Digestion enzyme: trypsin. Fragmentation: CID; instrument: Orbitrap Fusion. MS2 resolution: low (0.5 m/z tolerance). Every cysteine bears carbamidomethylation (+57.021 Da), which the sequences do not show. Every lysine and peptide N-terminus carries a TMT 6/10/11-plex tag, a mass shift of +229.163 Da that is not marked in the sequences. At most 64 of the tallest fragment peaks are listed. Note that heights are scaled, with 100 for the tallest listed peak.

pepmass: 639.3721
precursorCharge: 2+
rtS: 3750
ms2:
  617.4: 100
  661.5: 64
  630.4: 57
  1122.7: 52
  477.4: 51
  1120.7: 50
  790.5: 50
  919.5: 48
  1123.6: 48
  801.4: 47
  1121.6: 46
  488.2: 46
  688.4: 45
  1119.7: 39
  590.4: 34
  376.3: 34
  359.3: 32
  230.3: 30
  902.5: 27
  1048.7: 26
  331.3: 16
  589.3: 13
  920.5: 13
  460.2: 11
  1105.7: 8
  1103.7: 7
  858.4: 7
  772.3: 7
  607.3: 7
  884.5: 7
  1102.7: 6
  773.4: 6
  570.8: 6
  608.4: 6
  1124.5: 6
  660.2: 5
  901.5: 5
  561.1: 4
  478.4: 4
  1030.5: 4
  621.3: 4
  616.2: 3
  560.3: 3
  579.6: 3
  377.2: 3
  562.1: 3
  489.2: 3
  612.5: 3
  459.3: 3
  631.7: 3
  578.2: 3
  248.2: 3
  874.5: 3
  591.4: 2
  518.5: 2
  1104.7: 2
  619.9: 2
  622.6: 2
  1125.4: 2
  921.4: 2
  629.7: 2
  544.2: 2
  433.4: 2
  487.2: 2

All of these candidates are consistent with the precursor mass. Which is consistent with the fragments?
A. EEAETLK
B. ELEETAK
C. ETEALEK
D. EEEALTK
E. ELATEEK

Answer: D
Matching b and y ions: 10 for A, 5 for B, 8 for C, 14 for D and 6 for E.

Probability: 99%
Matched peaks: {"376.3": "y1", "477.4": "y2", "590.4": "y3", "661.5": "y4", "790.5": "y5", "919.5": "y6", "359.3": "b1", "488.2": "b2", "617.4": "b3", "688.4": "b4", "801.4": "b5", "902.5": "b6", "459.3": "y2-H2O", "901.5": "y6-H2O", "884.5": "b6-H2O", "331.3": "a1", "589.3": "a3", "874.5": "a6", "460.2": "a2 or y6^2", "630.4": "p-H2O^2", "377.2": "y1+i", "478.4": "y2+i", "489.2": "b2+i", "591.4": "y3+i", "920.5": "y6+i"}